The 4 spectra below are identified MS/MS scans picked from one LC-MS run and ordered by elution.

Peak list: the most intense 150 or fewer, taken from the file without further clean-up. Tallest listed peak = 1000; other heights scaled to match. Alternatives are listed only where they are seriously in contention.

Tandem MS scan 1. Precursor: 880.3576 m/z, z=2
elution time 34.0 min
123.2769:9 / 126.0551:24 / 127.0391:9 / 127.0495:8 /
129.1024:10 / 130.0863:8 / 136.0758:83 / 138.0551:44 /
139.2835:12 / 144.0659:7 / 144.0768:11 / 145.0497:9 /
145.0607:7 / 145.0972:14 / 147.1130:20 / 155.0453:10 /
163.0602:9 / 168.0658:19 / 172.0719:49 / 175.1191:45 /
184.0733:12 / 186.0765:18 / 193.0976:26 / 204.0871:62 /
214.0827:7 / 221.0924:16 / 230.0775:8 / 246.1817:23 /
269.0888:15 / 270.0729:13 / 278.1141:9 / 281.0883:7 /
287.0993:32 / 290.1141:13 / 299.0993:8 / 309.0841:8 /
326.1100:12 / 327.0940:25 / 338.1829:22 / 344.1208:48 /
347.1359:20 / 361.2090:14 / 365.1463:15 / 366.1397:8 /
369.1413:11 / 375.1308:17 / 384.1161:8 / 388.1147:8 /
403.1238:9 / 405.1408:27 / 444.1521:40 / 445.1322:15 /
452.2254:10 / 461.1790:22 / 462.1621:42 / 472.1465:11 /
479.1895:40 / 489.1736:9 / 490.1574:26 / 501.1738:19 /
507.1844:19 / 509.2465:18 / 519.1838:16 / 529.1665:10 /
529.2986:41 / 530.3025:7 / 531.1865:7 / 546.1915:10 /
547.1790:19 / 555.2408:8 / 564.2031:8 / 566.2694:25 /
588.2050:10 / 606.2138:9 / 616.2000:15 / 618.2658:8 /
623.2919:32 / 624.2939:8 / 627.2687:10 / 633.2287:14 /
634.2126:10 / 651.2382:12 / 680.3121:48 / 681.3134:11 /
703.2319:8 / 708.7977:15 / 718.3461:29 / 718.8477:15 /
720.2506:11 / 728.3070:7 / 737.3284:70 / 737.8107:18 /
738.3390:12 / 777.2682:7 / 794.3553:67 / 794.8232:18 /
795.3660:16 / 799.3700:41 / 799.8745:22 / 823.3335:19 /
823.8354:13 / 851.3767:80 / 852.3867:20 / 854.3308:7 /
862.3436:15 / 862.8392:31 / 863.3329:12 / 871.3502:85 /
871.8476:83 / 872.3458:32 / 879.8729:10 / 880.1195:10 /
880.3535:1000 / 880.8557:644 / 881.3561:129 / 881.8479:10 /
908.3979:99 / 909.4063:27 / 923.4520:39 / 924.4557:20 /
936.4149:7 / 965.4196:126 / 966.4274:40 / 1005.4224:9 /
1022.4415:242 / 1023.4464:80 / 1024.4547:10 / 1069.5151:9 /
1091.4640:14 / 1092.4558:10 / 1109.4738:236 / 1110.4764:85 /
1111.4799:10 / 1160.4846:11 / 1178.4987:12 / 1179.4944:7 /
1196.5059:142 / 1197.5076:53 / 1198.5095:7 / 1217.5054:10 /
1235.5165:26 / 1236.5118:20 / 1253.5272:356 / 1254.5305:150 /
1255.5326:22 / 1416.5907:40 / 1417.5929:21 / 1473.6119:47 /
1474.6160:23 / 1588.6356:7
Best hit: NGDGYGSSGGGGGGGGGGNYR
ID confidence: confident
Lower-ranked matches: none in contention
Modifications: none; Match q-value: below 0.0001; Organism: Bombyx mori
Peak labels: 175.12 [y(1)], 338.18 [y(2)], 452.23 [y(3)], 509.25 [y(4)], 566.27 [y(5)], 623.29 [y(6)], 680.31 [y(7)], 737.33 [y(8)], 794.36 [y(9)], 851.38 [y(10)], 908.40 [y(11)], 965.42 [y(12)], 1022.44 [y(13)], 1109.47 [y(14)], 555.24 [y(14)²⁺], 1196.51 [y(15)], 1253.53 [y(16)], 627.27 [y(16)²⁺], 1416.59 [y(17)], 708.80 [y(17)²⁺], 1473.61 [y(18)], 1588.64 [y(19)], 794.82 [y(19)²⁺], 823.33 [y(20)²⁺], 172.07 [b(2)], 287.10 [b(3)], 344.12 [b(4)], 507.18 [b(5)], 564.20 [b(6)], 651.24 [b(7)], 1005.42 [y(13)-NH3], 1091.46 [y(14)-H2O], 1178.50 [y(15)-H2O], 1235.52 [y(16)-H2O], 618.27 [y(16)-H2O²⁺], 728.31 [y(18)-H2O²⁺], 155.05 [b(2)-NH3], 269.09 [b(3)-H2O], 270.07 [b(3)-NH3], 326.11 [b(4)-H2O], 327.09 [b(4)-NH3], 489.17 [b(5)-H2O], 490.16 [b(5)-NH3], 546.19 [b(6)-H2O], 547.18 [b(6)-NH3], 633.23 [b(7)-H2O], 634.21 [b(7)-NH3], 144.08 [a(2)], 479.19 [a(5)], 871.35 [precursor-H2O²⁺], 880.35 [precursor²⁺], 127.05 [internal GS-H2O], 145.06 [internal GS], 193.10 [internal GY-CO], 221.09 [internal GY], 230.08 [internal GDG], 278.11 [internal NY], 365.15 [internal GYGS], 136.08 [Y immonium], 624.29 [y(6)+i], 681.31 [y(7)+i], 795.37 [y(9)+i], 823.84 [y(20)²⁺+i], 852.39 [y(10)+i], 871.85 [precursor-H2O²⁺+i], 872.35 [precursor-H2O²⁺+2i], 880.86 [precursor²⁺+i], 881.36 [precursor²⁺+2i], 909.41 [y(11)+i], 966.43 [y(12)+i], 1023.45 [y(13)+i], 1024.45 [y(13)+2i], 1110.48 [y(14)+i], 1111.48 [y(14)+2i], 1179.49 [y(15)-H2O+i], 1197.51 [y(15)+i], 1198.51 [y(15)+2i], 1236.51 [y(16)-H2O+i], 1254.53 [y(16)+i], 1255.53 [y(16)+2i], 1417.59 [y(17)+i], 1474.62 [y(18)+i]

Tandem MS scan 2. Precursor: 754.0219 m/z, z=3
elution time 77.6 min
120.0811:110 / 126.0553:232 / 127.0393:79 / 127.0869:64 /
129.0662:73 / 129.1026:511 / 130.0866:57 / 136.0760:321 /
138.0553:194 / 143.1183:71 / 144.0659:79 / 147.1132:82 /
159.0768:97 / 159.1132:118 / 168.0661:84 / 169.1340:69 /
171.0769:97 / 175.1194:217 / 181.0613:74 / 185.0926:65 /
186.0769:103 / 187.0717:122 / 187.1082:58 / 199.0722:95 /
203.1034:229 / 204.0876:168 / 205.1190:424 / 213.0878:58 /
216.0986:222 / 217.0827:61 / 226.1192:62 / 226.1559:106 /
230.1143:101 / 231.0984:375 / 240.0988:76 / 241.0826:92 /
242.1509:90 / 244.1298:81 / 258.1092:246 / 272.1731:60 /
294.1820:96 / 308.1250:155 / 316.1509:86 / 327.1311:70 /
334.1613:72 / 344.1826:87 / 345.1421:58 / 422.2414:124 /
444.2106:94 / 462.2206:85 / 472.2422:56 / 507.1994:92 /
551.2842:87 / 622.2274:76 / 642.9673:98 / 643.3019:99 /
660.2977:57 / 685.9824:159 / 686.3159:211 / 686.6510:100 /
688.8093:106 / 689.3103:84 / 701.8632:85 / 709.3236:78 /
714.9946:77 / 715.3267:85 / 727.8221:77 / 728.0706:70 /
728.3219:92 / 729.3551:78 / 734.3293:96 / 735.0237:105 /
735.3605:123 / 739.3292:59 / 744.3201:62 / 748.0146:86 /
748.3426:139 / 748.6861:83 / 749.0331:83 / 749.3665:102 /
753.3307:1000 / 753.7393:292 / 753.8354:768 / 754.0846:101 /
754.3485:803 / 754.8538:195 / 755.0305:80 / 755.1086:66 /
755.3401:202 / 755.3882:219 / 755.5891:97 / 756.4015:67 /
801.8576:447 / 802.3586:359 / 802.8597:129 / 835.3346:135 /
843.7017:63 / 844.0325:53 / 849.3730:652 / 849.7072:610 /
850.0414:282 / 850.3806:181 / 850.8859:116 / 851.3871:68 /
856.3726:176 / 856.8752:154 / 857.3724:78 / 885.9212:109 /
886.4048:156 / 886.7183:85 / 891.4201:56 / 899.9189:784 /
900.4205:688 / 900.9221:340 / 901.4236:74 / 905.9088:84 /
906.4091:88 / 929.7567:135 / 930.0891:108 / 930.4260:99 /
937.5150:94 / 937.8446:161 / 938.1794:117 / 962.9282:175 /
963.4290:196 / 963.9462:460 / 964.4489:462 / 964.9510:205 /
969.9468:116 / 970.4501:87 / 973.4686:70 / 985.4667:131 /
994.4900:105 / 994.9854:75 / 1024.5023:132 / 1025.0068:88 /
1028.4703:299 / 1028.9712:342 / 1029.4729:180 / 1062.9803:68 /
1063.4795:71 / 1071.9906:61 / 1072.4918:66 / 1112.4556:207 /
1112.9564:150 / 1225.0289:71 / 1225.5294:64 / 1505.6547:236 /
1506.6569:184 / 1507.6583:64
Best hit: GEAGDKSERPEGYEPPVQESV
ID confidence: confident
Lower-ranked matches: none in contention
Modifications: none; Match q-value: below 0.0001; Organism: Bombyx mori
Peak labels: 205.12 [y(2)], 334.16 [y(3)], 462.22 [y(4)], 973.47 [y(17)²⁺], 187.07 [b(2)], 258.11 [b(3)], 688.81 [b(13)²⁺], 1505.65 [b(14)], 801.86 [b(15)²⁺], 899.92 [b(17)²⁺], 963.95 [b(18)²⁺], 1028.47 [b(19)²⁺], 1071.99 [b(20)²⁺], 187.11 [y(2)-H2O], 316.15 [y(3)-H2O], 444.21 [y(4)-H2O], 240.10 [b(3)-H2O], 744.32 [b(14)-H2O²⁺], 1062.98 [b(20)-H2O²⁺], 159.08 [a(2)], 230.11 [a(3)], 748.01 [precursor-H2O³⁺], 748.34 [precursor-NH3³⁺], 294.18 [internal PPV], 327.13 [internal QES-H2O], 345.14 [internal QES], 422.24 [internal PPVQ], 551.28 [internal PPVQE], 136.08 [Y immonium], 689.31 [b(13)²⁺+i], 802.36 [b(15)²⁺+i], 802.86 [b(15)²⁺+2i], 900.42 [b(17)²⁺+i], 900.92 [b(17)²⁺+2i], 901.42 [b(17)²⁺+3i], 964.45 [b(18)²⁺+i], 964.95 [b(18)²⁺+2i], 1028.97 [b(19)²⁺+i], 1029.47 [b(19)²⁺+2i], 1063.48 [b(20)-H2O²⁺+i], 1072.49 [b(20)²⁺+i], 1506.66 [b(14)+i], 1507.66 [b(14)+2i]

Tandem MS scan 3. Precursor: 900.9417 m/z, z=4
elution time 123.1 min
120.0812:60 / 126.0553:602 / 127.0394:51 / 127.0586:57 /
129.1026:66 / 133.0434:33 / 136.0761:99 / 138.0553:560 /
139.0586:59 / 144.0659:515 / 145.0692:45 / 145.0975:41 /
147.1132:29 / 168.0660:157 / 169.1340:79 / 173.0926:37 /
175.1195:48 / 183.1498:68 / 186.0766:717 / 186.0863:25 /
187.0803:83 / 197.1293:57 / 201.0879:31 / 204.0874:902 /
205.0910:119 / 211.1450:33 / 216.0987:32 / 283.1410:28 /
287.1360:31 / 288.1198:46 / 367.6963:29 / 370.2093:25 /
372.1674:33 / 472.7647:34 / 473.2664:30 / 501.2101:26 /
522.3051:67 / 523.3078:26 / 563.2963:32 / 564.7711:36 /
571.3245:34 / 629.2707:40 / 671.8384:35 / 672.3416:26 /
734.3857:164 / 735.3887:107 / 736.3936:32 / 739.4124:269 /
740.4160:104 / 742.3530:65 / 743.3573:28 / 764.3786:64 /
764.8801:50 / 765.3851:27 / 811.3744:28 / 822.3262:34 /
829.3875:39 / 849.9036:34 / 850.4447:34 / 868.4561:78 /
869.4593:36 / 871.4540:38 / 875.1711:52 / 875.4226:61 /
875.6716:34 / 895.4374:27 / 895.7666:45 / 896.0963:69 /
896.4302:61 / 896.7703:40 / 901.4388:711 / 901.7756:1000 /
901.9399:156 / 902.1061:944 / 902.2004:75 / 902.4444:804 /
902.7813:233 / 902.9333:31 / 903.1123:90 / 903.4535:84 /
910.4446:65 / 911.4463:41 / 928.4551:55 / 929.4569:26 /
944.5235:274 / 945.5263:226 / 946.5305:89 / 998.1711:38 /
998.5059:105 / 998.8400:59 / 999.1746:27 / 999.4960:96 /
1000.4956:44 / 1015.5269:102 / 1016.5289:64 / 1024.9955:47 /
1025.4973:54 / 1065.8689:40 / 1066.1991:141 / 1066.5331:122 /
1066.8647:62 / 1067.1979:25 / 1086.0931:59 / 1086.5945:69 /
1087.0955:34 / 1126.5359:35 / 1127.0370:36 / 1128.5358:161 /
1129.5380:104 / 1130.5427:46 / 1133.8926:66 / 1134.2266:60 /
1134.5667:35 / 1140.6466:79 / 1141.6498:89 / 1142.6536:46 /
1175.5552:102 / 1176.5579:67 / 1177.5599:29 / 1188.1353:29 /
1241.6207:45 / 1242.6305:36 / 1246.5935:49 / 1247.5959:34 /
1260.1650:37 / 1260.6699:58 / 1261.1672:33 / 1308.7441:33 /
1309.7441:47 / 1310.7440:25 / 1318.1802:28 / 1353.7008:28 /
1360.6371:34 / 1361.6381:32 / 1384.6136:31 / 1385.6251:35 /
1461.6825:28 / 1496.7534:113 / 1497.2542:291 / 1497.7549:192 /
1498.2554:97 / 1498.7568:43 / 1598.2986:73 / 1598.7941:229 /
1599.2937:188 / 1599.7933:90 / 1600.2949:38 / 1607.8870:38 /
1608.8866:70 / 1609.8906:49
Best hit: AYHEQLSVAEITNAC[+57.0215]FEPANQMVKC[+57.0215]DPRHGK
ID confidence: probable
Lower-ranked matches: none in contention
Modifications: carbamidomethylation on C15 and carbamidomethylation on C25; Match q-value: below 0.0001
Peak labels: 147.11 [y(1)], 372.17 [b(3)], 501.21 [b(4)], 629.27 [b(5)], 742.35 [b(6)], 829.39 [b(7)], 928.46 [b(8)], 999.50 [b(9)], 1128.54 [b(10)], 564.77 [b(10)²⁺], 1241.62 [b(11)], 671.84 [b(12)²⁺], 764.38 [b(14)²⁺], 129.10 [y(1)-H2O], 875.42 [y(15)-NH3²⁺], 811.37 [b(7)-H2O], 910.44 [b(8)-H2O], 120.08 [F immonium], 133.04 [C(cam) immonium], 136.08 [Y immonium], 672.34 [b(12)²⁺+i], 743.36 [b(6)+i], 764.88 [b(14)²⁺+i], 765.39 [b(14)²⁺+2i], 911.45 [b(8)-H2O+i], 929.46 [b(8)+i], 1000.50 [b(9)+i], 1129.54 [b(10)+i], 1130.54 [b(10)+2i], 1242.63 [b(11)+i]

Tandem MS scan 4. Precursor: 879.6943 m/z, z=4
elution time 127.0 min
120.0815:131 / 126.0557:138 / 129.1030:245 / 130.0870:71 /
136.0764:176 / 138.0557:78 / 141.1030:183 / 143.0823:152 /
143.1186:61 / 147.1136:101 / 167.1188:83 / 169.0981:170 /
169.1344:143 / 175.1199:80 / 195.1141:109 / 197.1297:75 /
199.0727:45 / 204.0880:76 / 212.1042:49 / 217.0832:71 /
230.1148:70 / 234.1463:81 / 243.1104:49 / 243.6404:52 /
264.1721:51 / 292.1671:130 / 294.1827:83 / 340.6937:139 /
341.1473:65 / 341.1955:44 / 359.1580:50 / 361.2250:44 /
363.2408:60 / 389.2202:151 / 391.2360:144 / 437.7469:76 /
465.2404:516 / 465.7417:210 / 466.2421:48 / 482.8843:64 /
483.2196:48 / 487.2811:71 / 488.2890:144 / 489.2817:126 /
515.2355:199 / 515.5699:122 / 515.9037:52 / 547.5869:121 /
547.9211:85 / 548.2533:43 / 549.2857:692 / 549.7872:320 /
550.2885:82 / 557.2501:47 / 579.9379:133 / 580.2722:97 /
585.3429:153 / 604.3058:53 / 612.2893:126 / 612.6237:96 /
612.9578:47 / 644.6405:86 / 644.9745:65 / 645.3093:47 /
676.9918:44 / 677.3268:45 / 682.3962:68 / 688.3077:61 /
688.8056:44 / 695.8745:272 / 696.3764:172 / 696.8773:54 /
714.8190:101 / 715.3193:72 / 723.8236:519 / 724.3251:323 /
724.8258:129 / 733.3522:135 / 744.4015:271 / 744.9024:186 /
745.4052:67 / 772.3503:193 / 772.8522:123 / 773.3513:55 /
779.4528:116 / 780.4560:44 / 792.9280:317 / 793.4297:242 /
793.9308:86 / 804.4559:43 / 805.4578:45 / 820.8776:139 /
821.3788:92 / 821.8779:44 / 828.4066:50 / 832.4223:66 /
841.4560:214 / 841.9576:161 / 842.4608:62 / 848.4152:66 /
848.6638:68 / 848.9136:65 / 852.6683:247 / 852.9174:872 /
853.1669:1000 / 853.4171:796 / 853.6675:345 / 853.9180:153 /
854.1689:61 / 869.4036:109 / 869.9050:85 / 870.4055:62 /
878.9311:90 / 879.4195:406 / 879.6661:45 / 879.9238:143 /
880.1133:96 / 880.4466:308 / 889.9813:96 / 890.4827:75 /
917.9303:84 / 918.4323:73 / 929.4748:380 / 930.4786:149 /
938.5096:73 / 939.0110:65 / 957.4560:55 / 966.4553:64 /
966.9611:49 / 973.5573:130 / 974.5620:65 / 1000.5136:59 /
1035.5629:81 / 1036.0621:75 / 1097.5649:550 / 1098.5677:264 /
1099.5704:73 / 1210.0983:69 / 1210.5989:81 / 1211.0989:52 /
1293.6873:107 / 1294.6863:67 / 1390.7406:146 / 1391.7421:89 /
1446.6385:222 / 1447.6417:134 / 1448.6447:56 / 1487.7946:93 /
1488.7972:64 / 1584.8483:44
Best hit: AASEMESALGQHYAPPPPPPPPPVPAPVEDNLSR
ID confidence: confident
Lower-ranked matches: none in contention
Modifications: none; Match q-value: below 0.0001; Organism: Bombyx mori
Peak labels: 175.12 [y(1)], 489.28 [y(4)], 604.31 [y(5)], 733.35 [y(6)], 832.42 [y(7)], 929.47 [y(8)], 465.24 [y(8)²⁺], 1000.51 [y(9)], 1097.56 [y(10)], 549.29 [y(10)²⁺], 1293.69 [y(12)], 1390.74 [y(13)], 695.87 [y(13)²⁺], 1487.79 [y(14)], 744.40 [y(14)²⁺], 1584.85 [y(15)], 792.93 [y(15)²⁺], 841.46 [y(16)²⁺], 889.98 [y(17)²⁺], 938.51 [y(18)²⁺], 1035.56 [y(20)²⁺], 143.08 [b(2)], 230.11 [b(3)], 359.16 [b(4)], 688.31 [b(13)²⁺], 1446.64 [b(14)], 723.82 [b(14)²⁺], 772.35 [b(15)²⁺], 820.88 [b(16)²⁺], 869.40 [b(17)²⁺], 917.93 [b(18)²⁺], 966.46 [b(19)²⁺], 1210.10 [b(24)²⁺], 212.10 [b(3)-H2O], 341.15 [b(4)-H2O], 714.82 [b(14)-H2O²⁺], 957.46 [b(19)-H2O²⁺], 141.10 [internal AP-CO], 167.12 [internal PP-CO], 169.10 [internal AP], 169.13 [internal PV-CO], 195.11 [internal PP], 197.13 [internal PV], 199.07 [internal SE-H2O], 217.08 [internal SE], 292.17 [internal PPP], 294.18 [internal PPV], 389.22 [internal PPPP], 391.24 [internal PPPV], 488.29 [internal PPPPV], 585.34 [internal PPPPPV], 136.08 [Y immonium], 465.74 [y(8)²⁺+i], 466.24 [y(8)²⁺+2i], 549.79 [y(10)²⁺+i], 550.29 [y(10)²⁺+2i], 688.81 [b(13)²⁺+i], 696.38 [y(13)²⁺+i], 696.88 [y(13)²⁺+2i], 715.32 [b(14)-H2O²⁺+i], 724.33 [b(14)²⁺+i], 724.83 [b(14)²⁺+2i], 744.90 [y(14)²⁺+i], 745.41 [y(14)²⁺+2i], 772.85 [b(15)²⁺+i], 773.35 [b(15)²⁺+2i], 793.43 [y(15)²⁺+i], 793.93 [y(15)²⁺+2i], 821.38 [b(16)²⁺+i], 821.88 [b(16)²⁺+2i], 841.96 [y(16)²⁺+i], 842.46 [y(16)²⁺+2i], 869.91 [b(17)²⁺+i], 870.41 [b(17)²⁺+2i], 890.48 [y(17)²⁺+i], 918.43 [b(18)²⁺+i], 930.48 [y(8)+i], 939.01 [y(18)²⁺+i], 966.96 [b(19)²⁺+i], 1036.06 [y(20)²⁺+i], 1098.57 [y(10)+i], 1099.57 [y(10)+2i], 1210.60 [b(24)²⁺+i], 1211.10 [b(24)²⁺+2i], 1294.69 [y(12)+i], 1391.74 [y(13)+i], 1447.64 [b(14)+i], 1448.64 [b(14)+2i], 1488.80 [y(14)+i]

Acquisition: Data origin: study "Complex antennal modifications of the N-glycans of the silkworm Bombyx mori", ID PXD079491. The analysed material came from Bombyx mori. The study characterises the N-glycome and N-glycoproteome of the silkworm Bombyx mori larvae and pupae, including virus-susceptible and virus-resistant strains, and finds glucuronylated and phosphorylcholine-modified glycans. The deposited run is a HILIC-enriched tryptic glycopeptide sample used to identify which proteins carry these glycans. The sample: extract: HILIC glycopeptide enrichment, trypsin in-solution digest. The sample was digested using trypsin. The measurements used Q Exactive HF as the mass spectrometer and HCD for fragmentation.